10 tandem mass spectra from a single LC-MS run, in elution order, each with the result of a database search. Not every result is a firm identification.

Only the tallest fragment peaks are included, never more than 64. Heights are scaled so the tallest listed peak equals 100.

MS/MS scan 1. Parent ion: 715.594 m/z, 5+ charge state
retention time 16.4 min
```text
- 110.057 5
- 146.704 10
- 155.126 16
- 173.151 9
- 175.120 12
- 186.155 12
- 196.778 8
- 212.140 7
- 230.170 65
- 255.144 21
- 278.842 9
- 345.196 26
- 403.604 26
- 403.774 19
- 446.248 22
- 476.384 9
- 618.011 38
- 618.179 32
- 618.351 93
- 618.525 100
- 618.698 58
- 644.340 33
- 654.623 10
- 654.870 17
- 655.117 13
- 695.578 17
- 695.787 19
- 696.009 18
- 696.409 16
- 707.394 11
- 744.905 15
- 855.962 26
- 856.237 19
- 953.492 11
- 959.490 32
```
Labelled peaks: 175.12 -> y1 | 644.34 -> y6 | 959.49 -> y8 | 744.91 -> y11++ | 345.20 -> b1 | 446.25 -> b2 | 255.14 -> y2-NH3 | 707.39 -> y10-H2O++ | 230.17 -> whole tag
Candidate peptides:
1) [TMT6plex]-DTPAK[TMT6plex]NAQK[TMT6plex]SNQN[Deamidated]GK[TMT6plex]DSK[Succinyl]PSSTPR	30%

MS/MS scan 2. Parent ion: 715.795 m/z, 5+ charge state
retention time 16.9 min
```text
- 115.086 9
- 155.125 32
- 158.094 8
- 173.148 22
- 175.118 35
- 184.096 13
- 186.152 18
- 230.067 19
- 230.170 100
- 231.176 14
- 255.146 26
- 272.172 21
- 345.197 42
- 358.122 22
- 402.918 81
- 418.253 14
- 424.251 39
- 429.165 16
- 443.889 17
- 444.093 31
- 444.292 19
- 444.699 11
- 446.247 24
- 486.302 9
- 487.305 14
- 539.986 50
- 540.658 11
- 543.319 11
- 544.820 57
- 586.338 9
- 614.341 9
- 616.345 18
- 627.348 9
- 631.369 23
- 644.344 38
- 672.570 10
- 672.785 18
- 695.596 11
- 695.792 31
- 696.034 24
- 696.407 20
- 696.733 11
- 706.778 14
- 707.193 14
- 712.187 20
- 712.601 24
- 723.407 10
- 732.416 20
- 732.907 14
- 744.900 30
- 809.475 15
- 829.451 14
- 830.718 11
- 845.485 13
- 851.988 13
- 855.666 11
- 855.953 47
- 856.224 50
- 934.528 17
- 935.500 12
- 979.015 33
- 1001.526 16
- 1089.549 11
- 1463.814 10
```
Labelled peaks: 175.12 -> y1 | 272.17 -> y2 | 644.34 -> y6 | 544.82 -> y8++ | 744.90 -> y11++ | 345.20 -> b1 | 446.25 -> b2 | 614.34 -> b4 | 486.30 -> b5++ | 543.32 -> b6++ | 829.45 -> b16+++ | 158.09 -> y1-NH3 | 255.15 -> y2-NH3 | 418.25 -> a2 | 712.19 -> precursor-NH3^5 | 230.17 -> whole tag
Candidate peptides:
1) [TMT6plex]-DTPAK[TMT6plex]NAQK[TMT6plex]SNQN[Deamidated]GK[Succinyl]DSK[TMT6plex]PSSTPR via the M+1 peak	30%
2) [TMT6plex]-DTPAK[TMT6plex]NAQK[TMT6plex]SN[Deamidated]QNGK[Succinyl]DSK[TMT6plex]PSSTPR via the M+1 peak	5%

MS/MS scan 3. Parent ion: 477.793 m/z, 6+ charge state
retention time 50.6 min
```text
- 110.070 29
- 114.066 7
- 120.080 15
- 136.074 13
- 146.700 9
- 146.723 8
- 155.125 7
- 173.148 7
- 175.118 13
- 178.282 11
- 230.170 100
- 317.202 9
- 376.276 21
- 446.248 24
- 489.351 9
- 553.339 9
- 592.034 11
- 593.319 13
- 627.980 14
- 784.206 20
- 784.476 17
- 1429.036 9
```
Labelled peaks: 376.28 -> y1 | 489.35 -> y2 | 592.03 -> y8+++ | 317.20 -> b1 | 446.25 -> b2 | 593.32 -> b3 | 110.07 -> imm H | 120.08 -> imm F | 136.07 -> imm Y | 230.17 -> whole tag
Candidate peptides:
1) [TMT6plex]-SEFHK[TMT6plex]K[TMT6plex]FMEK[TMT6plex]YIK[TMT6plex] via the M+1 peak	99%

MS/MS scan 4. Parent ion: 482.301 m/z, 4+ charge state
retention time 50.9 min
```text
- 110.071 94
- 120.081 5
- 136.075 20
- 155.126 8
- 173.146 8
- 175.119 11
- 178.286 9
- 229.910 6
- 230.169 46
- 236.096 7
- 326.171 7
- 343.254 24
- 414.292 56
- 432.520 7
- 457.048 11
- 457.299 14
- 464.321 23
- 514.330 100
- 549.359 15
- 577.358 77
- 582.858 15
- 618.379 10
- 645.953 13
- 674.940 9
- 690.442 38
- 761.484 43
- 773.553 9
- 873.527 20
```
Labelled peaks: 175.12 -> y1 | 514.33 -> y6++ | 582.86 -> y7++ | 618.38 -> y8++ | 343.25 -> b1 | 414.29 -> b2 | 577.36 -> b3 | 690.44 -> b4 | 761.48 -> b5 | 549.36 -> a3 | 326.17 -> internal PK[Succinyl] | 110.07 -> imm H | 136.08 -> imm Y | 230.17 -> whole tag
Candidate peptides:
1) [TMT6plex]-LAYIAHPK[Succinyl]LGK[TMT6plex]R via the M+1 peak	90%

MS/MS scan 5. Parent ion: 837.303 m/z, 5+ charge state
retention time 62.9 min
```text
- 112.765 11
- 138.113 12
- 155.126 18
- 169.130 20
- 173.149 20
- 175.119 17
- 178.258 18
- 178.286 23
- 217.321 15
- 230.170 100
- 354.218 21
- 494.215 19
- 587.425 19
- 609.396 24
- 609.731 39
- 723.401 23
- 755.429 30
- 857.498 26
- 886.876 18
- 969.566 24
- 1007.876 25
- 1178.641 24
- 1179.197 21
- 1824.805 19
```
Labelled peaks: 175.12 -> y1 | 755.43 -> y7 | 969.57 -> y9 | 1178.64 -> y20++ | 587.43 -> b1 | 609.40 -> b9+++ | 354.22 -> y3-NH3 | 230.17 -> whole tag | 609.73 -> b9+++ isotope
Candidate peptides:
1) [TMT6plex]-K[TMT6plex]PSAPK[TMT6plex]K[TMT6plex]GDSSAEELK[TMT6plex]LATQLTGPVMPVR via the M+1 peak	60%

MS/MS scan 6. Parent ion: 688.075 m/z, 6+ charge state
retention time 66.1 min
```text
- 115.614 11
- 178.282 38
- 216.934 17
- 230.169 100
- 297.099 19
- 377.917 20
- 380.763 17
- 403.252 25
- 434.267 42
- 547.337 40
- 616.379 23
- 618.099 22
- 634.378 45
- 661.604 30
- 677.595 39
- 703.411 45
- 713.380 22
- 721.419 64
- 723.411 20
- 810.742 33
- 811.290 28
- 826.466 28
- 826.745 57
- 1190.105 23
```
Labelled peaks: 434.27 -> b2 | 547.34 -> b3 | 634.38 -> b4 | 721.42 -> b5 | 703.41 -> b5-H2O | 230.17 -> whole tag
Candidate peptides:
1) [TMT6plex]-FGISSVPTK[TMT6plex]GLSSDNK[TMT6plex]PM[Oxidation]VNLDK[TMT6plex]LK[TMT6plex]ER via the M+1 peak	55%

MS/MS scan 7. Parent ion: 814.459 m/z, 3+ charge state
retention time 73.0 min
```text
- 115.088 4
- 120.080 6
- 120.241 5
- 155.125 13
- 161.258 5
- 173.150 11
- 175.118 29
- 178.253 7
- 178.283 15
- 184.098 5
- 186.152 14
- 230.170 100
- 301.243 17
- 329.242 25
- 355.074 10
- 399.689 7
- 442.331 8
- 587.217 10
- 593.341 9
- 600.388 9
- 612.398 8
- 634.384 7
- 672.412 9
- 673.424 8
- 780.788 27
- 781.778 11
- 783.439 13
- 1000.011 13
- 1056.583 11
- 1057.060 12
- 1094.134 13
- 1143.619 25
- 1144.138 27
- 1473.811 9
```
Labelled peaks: 175.12 -> y1 | 593.34 -> y5 | 1000.01 -> y14++ | 329.24 -> b1 | 442.33 -> b2 | 672.41 -> b4 | 783.44 -> b5-H2O | 301.24 -> a1 | 120.08 -> imm F | 230.17 -> whole tag
Candidate peptides:
1) [TMT6plex]-VITEEEK[Succinyl]NFK[TMT6plex]AFASLR via the M+1 peak	40%

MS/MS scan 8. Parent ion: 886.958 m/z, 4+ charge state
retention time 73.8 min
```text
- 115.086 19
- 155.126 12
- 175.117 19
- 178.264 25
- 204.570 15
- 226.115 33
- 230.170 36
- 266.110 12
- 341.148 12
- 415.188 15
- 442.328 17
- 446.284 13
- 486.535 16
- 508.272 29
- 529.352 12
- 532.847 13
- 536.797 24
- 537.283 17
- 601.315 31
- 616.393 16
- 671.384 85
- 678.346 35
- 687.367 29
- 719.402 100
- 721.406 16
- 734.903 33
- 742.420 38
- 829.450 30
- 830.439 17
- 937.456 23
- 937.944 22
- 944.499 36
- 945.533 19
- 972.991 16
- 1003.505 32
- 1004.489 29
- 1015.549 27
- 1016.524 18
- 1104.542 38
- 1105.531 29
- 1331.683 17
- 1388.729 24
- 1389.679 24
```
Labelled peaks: 175.12 -> y1 | 671.38 -> y6 | 742.42 -> y7 | 829.45 -> y8 | 1003.51 -> y10 | 1104.54 -> y11 | 1331.68 -> y14 | 937.46 -> y20++ | 972.99 -> y21++ | 442.33 -> b2 | 529.35 -> b3 | 616.39 -> b4 | 719.40 -> b5 | 944.50 -> b7 | 1015.55 -> b8 | 230.17 -> whole tag
Candidate peptides:
1) [+229.1629]-VLSSCPQAGEATLLAPSTEAGGGLTCASAPQGTLR via the M+1 peak	90%

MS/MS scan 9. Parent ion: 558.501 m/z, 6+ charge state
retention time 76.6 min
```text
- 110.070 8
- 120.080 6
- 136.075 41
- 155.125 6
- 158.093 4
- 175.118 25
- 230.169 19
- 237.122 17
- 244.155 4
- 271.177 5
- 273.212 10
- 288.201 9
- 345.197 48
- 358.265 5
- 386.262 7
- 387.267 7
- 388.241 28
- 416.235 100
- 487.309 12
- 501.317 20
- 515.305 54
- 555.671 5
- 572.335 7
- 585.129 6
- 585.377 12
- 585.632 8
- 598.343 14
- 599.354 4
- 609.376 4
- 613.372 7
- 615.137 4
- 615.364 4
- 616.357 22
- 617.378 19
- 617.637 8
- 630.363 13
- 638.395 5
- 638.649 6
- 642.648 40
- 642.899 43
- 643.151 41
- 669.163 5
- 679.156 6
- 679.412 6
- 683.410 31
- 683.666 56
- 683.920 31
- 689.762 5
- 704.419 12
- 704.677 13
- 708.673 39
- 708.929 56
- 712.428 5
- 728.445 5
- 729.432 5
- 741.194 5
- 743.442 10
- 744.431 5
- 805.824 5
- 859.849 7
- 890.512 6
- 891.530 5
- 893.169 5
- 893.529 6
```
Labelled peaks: 175.12 -> y1 | 515.31 -> b2 | 616.36 -> b3 | 729.43 -> b4 | 679.41 -> b10++ | 158.09 -> y1-NH3 | 598.34 -> b3-H2O | 487.31 -> a2 | 555.67 -> precursor-NH3^6 | 120.08 -> imm F | 230.17 -> whole tag
Candidate peptides:
1) [TMT6plex]-GK[Succinyl]TLAFSIPILMQLK[TMT6plex]QPANK[TMT6plex]GFR	25%

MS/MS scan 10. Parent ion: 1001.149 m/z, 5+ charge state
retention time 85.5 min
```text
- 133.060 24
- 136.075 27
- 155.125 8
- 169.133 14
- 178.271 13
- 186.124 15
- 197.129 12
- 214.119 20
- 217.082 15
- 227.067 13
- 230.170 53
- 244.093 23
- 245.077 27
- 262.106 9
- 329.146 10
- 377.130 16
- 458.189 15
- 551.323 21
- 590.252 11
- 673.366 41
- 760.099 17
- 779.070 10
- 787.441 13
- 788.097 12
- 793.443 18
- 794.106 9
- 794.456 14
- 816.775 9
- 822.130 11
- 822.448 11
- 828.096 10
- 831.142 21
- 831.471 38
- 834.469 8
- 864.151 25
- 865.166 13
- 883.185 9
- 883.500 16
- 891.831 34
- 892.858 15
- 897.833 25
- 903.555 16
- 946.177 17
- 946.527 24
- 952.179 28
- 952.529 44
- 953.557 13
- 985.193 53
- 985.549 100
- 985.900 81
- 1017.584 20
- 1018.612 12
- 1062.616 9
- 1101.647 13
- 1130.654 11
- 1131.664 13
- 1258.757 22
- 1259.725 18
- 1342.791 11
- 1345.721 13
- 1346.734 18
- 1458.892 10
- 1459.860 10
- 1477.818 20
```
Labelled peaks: 133.06 -> y1 | 262.11 -> y2 | 377.13 -> y3 | 590.25 -> y5 | 1101.65 -> b5 | 551.32 -> b5++ | 1345.72 -> b7 | 673.37 -> b7++ | 793.44 -> b14+++ | 831.14 -> b15+++ | 864.15 -> b16+++ | 897.83 -> b17+++ | 952.18 -> b18+++ | 985.19 -> b19+++ | 1017.58 -> b20+++ | 244.09 -> y2-H2O | 245.08 -> y2-NH3 | 458.19 -> y4-H2O | 329.15 -> internal NVD | 903.56 -> internal PVTTFK[TMT6plex] | 136.08 -> imm Y | 230.17 -> whole tag | 831.47 -> b15+++ isotope | 1346.73 -> b7 isotope
Candidate peptides:
1) [TMT6plex]-K[TMT6plex]RNEDEDSPNK[TMT6plex]LYTLVTYVPVTTFK[TMT6plex]NLQTVNVDEN via the M+1 peak	45%
2) [TMT6plex]-K[TMT6plex]RNEDEDSPN[Deamidated]K[TMT6plex]LYTLVTYVPVTTFK[TMT6plex]NLQTVNVDEN	40%
The 1 Da shift has two readings: isotope or deamidation.

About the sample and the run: Species listed for the study: Homo sapiens and Rattus norvegicus. Digestion protease: Arg-C. Measured on Orbitrap Fusion Lumos (HCD).